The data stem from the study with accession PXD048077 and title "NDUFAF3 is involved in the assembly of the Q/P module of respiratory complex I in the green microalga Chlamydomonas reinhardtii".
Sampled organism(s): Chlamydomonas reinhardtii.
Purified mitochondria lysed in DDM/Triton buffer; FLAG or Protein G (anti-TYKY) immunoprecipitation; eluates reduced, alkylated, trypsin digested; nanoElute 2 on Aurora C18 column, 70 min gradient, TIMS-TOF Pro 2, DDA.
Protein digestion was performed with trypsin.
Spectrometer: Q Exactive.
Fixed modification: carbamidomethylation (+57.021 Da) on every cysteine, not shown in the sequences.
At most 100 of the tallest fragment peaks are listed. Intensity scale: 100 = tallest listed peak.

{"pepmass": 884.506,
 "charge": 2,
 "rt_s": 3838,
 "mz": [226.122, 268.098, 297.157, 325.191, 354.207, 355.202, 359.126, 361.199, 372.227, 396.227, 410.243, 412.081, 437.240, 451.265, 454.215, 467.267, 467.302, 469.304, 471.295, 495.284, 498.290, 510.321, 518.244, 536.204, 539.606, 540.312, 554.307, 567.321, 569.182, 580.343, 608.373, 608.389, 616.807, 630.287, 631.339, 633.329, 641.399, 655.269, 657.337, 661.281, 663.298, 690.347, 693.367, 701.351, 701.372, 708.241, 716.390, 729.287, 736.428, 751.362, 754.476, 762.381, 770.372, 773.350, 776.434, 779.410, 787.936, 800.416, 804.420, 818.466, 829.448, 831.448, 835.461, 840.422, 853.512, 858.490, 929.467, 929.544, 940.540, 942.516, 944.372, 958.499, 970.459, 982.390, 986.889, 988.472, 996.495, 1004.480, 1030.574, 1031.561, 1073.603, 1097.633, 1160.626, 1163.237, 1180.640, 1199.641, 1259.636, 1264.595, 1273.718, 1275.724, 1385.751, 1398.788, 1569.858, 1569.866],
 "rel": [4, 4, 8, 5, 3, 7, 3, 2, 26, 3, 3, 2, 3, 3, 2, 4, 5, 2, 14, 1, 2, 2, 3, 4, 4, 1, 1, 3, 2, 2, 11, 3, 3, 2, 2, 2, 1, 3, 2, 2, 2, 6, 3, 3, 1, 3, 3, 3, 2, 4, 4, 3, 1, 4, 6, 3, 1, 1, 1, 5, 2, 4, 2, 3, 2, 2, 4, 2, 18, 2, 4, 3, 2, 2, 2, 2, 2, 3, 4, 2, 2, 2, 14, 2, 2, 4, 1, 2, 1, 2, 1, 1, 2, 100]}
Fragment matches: 1569.866 y16 | 372.227 y3 | 940.540 y9 | 1160.626 y11 | 471.295 y4 | 608.373 b7 | 297.157 internal PAGA | 355.202 y3-NH3 | 776.434 y16-H2O++ | 754.476 y7 | 996.495 b11-H2O | 1273.718 y12 | 495.284 b6 | 641.399 y6
Leading candidate: VVPAGALGYADLGIVPQK (90%)
Mods: none | Elemental formula: C82H134N20O23 | Calculated mass: 1766.9931 Da | Bonds covered: 8 of 17 | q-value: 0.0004 | Protein: Putative NADH:ubiquinone oxidoreductase 39 kDa subunit (CHLRE_10g434450v5, Q6V506) | Residues: 338-355 | Taxon: Chlamydomonas reinhardtii | Residues whose order the peaks leave open: P3-A6, G8-Y9, A10-D11, G13-I14, P16-K18